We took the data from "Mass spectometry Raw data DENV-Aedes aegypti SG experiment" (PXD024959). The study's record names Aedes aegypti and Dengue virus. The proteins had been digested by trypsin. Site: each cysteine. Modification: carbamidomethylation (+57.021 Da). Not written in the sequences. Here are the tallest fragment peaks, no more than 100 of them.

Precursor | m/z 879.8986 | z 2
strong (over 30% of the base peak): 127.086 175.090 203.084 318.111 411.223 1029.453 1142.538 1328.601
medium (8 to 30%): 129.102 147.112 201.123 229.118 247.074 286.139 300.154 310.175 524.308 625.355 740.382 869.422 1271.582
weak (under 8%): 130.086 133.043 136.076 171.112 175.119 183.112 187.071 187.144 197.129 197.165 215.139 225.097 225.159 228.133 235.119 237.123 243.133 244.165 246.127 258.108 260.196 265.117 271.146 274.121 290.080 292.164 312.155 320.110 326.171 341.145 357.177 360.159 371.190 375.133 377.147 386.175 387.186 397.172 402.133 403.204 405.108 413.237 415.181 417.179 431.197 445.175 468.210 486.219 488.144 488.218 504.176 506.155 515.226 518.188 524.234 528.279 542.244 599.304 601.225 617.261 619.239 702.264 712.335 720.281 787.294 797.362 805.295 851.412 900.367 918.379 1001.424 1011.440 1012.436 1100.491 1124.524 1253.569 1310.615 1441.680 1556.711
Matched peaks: 147.112 = y1 +K, 310.175 = y2 +Y, 411.223 = y3 +T, 524.308 = y4 +I, 625.355 = y5 +T, 740.382 = y6 +D, 869.422 = y7 +E, 1029.453 = y8 +C, 515.226 = y8++, 1142.538 = y9 +L, 1271.582 = y10 +E, 1328.601 = y11 +G, 1441.680 = y12 +L, 1556.711 = y13 +D, 203.084 = b2 +AM, 318.111 = b3 +D, 431.197 = b4 +L, 488.218 = b5 +G, 617.261 = b6 +E, 129.102 = y1-H2O, 130.086 = y1-NH3, 292.164 = y2-H2O, 851.412 = y7-H2O, 1011.440 = y8-H2O, 1012.436 = y8-NH3, 1124.524 = y9-H2O, 1253.569 = y10-H2O, 712.335 = b7-H2O, 175.090 = a2, 171.112 = int(LG), 187.071 = int(GE), 187.144 = int(TI-CO), 197.129 = int(TI-H2O), 201.123 = int(DL-CO), 215.139 = int(TI), 229.118 = int(DL), 237.123 = int(TY-CO), 243.133 = int(EL), 246.127 = int(LC-CO), 247.074 = int(MD), 265.117 = int(TY), 274.121 = int(LC), 286.139 = int(DLG), 290.080 = int(CE), 300.154 = int(LGE), 360.159 = int(MDL), 405.108 = int(CED), 413.237 = int(LGEL), 415.181 = int(DLGE), 417.179 = int(MDLG), 506.155 = int(CEDT), 518.188 = int(LCED), 133.043 = imm(C(cam)), 136.076 = imm(Y)
Peptide call: AMDLGELCEDTITYK
Confidence: uncertain
Next best: AMDLGELCEDTLTYK, uncertain